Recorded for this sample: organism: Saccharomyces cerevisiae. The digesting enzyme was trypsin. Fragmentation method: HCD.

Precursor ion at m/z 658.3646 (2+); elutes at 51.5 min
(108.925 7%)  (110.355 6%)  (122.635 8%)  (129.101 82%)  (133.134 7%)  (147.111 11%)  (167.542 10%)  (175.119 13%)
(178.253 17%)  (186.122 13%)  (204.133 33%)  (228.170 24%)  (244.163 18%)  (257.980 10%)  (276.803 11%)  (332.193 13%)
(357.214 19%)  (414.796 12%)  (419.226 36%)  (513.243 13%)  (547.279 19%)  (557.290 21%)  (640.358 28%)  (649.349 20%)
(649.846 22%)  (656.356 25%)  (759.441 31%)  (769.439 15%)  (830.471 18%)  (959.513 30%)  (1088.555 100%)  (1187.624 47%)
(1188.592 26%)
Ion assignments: 147.11 y1 | 204.13 y2 | 332.19 y3 | 419.23 y4 | 547.28 y5 | 759.44 y7 | 830.47 y8 | 959.51 y9 | 1088.56 y10 | 1187.62 y11 | 228.17 b2 | 357.21 b3 | 557.29 b5 | 656.36 b6 | 769.44 b7 | 129.10 y1-H2O | 186.12 y2-H2O | 649.35 precursor-H2O^2+ | 649.85 precursor-NH3^2+
Call: KVEEAVLQSQGK (confident)
Formula: C56H98N16O20
Calculated monoisotopic mass: 1314.7143 Da
Mass error: +0.2 ppm
Matched intensity: 75%
Cleavages seen: 11 of 11
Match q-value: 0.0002